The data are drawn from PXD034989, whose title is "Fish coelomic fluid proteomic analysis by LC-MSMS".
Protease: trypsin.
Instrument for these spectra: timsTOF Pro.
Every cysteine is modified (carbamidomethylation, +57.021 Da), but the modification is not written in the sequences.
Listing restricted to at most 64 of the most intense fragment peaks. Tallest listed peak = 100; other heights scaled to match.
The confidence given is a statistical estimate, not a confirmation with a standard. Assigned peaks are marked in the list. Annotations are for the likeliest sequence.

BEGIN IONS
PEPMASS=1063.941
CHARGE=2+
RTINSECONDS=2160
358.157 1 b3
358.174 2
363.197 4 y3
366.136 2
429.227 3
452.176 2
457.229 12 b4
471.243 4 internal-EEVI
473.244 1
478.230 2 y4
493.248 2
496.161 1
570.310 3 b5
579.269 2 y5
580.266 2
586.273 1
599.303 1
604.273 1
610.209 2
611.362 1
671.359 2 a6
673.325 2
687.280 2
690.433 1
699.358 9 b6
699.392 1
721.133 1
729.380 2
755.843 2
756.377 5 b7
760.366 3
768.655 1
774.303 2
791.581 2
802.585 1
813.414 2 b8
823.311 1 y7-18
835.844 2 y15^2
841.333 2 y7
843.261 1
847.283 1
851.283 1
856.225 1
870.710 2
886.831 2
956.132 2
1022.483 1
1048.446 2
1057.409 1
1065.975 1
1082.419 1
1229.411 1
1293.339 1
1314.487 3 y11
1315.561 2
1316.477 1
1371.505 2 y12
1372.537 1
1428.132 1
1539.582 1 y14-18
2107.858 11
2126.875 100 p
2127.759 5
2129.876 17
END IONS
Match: VEEVIEGGPECSDM[Oxidation]TDSTR, probability 0.99
Modified residues: oxidation on M14 | Elemental formula: C83H135N23O38S2 | Bond coverage: 10 of 18 | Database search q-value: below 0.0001 | Protein: Fibrinogen alpha chain (fga, A0A8C9XMM1) | Order not fixed by the main ion series: V1-E3, P9-S12, D13-M14, S17-R19